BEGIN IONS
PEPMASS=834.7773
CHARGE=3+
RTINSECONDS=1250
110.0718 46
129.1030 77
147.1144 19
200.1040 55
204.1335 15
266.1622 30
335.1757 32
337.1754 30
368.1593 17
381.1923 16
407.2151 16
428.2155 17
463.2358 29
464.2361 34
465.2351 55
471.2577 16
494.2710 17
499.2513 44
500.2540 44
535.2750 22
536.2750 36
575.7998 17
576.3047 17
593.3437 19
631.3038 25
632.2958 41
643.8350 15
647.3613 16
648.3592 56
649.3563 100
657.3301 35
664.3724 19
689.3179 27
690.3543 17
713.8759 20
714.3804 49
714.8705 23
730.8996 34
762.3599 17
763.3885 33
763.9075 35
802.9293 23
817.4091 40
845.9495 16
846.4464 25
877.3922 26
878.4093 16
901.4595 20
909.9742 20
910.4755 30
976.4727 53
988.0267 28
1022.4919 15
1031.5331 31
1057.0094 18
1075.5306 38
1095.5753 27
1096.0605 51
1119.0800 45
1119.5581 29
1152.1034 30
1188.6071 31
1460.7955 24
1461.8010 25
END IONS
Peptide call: AQLGASGVQTEPGIFVEKAGDKSGR (confidence 0.90)
Chemical formula: C107H176N32O37
Calculated mass: 2501.2874 Da
Share of listed intensity explained: 20%
Bonds covered: 8 of 24
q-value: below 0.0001
Species: Acididesulfobacillus acetoxydans
Measured neutral mass: 2501.310 Da
Ions assigned: b2 = 200.1040, y7 = 690.3543, y14²⁺ = 730.8996, y16²⁺ = 845.9495, y16²⁺+i = 846.4464, y17-NH3²⁺ = 901.4595, y17²⁺ = 909.9742, y17²⁺+i = 910.4755, y19²⁺ = 988.0267, y20²⁺ = 1031.5331, y22²⁺ = 1095.5753, y23²⁺ = 1152.1034, y14 = 1460.7955, y14+i = 1461.8010
Further peaks fit a co-eluting peptide: HKDIVAGGEDKYLVVDEQDGSVK (3+, m/z 834.42): y1 = 147.1144, b2 = 266.1622, b3 = 381.1923, b4 = 494.2710, b5 = 593.3437, y8 = 877.3922, b10 = 1022.4919, y10 = 1075.5306

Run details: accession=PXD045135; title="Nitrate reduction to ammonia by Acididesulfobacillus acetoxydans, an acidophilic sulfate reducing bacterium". Species sampled: Acididesulfobacillus acetoxydans. The sample: strain: DSM 29876; material: cells; medium: anoxic basal medium with glycerol and yeast extract; time: mid-exponential phase; treatment: nitrate as electron acceptor (20 mM nitrate). Cleavage enzyme: trypsin. Instrument: Orbitrap Exploris 480; fragmentation: HCD.